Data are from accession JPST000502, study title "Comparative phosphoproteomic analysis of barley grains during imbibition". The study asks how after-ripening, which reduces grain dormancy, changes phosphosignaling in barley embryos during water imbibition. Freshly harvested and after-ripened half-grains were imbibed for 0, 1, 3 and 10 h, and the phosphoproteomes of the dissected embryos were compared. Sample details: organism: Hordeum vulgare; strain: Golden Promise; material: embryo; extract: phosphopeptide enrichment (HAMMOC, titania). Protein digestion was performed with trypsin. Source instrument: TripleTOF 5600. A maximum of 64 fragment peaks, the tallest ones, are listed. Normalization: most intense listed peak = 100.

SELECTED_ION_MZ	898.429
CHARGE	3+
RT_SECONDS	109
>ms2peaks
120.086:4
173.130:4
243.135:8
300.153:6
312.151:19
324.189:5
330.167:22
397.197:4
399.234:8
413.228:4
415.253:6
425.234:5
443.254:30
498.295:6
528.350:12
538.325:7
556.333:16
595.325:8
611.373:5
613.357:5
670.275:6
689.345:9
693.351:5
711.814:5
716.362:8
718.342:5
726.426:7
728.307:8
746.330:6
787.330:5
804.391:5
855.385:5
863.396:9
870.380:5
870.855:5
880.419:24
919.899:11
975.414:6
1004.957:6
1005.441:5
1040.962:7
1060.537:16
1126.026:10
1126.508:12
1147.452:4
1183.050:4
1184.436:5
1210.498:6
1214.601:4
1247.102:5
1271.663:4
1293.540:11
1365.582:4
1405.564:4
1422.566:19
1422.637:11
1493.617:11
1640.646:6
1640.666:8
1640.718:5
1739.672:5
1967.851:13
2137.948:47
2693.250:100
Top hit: LSELLGLEVVM[+15.9949]APDC[+305.0682]IGQEVEK [85%]
Monoisotopic mass: 2692.2646 Da; Explained intensity: 46%; Backbone bonds with an ion: 13 of 21; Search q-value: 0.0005
Peaks accounted for: 173.13 = a2, 243.14 = internal-EL, 300.15 = internal-GLE, 312.15 = b3-H2O, 330.17 = b3, 415.25 = a4, 425.23 = b4-H2O, 443.25 = b4, 538.33 = b5-H2O, 556.33 = b5, 613.36 = b6, 689.35 = y6, 726.43 = b7, 870.38 = y13²⁺, 919.90 = y14²⁺, 975.41 = y15-H2O²⁺, 1040.96 = y16²⁺, 1126.03 = y18²⁺, 1210.50 = y8, 1247.10 = y20²⁺, 1405.56 = y10-NH3, 1422.57 = y10, 1493.62 = y11, 1640.67 = y12, 1967.85 = y15, 2137.95 = y17